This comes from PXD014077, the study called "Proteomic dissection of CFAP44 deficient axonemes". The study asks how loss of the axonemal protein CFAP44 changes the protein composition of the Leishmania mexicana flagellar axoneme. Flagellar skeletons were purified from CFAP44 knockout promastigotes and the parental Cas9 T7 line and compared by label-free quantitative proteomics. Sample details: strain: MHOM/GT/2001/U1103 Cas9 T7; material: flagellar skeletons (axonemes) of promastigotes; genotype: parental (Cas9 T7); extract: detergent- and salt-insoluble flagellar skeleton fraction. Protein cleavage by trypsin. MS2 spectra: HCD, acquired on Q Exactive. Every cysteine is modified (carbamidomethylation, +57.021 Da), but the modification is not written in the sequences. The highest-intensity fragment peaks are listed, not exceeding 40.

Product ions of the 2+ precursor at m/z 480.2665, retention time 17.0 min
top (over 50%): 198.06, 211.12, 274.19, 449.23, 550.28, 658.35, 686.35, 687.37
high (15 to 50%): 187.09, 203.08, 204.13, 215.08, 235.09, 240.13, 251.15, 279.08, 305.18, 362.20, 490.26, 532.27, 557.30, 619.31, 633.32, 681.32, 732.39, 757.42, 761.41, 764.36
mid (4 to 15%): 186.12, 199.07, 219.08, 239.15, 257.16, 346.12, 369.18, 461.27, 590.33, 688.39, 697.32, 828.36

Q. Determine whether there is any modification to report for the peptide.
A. No, none.

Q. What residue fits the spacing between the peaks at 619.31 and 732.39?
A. The gap amounts to 113.08; the matching residue is leucine or isoleucine (L/I) at residue mass 113.08.

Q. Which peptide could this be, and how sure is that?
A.
#1 ARLESEVR: 99%

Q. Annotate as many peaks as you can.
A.
211.12 b(2)-NH3
257.16 y(2)-NH3
274.19 y(2)
346.12 internal-ESE
490.26 y(4)
557.30 b(5)
619.31 y(5)
658.35 a(6)
686.35 b(6)
732.39 y(6)
Probably co-isolated: MM(+15.99)MTSGTGK, 2+, precursor 480.20. Ions: y(2) 204.13, b(2) 279.08, y(3) 305.18, y(4) 362.20, y(5) 449.23, y(6) 550.28, y(7) 681.32, y(8) 828.36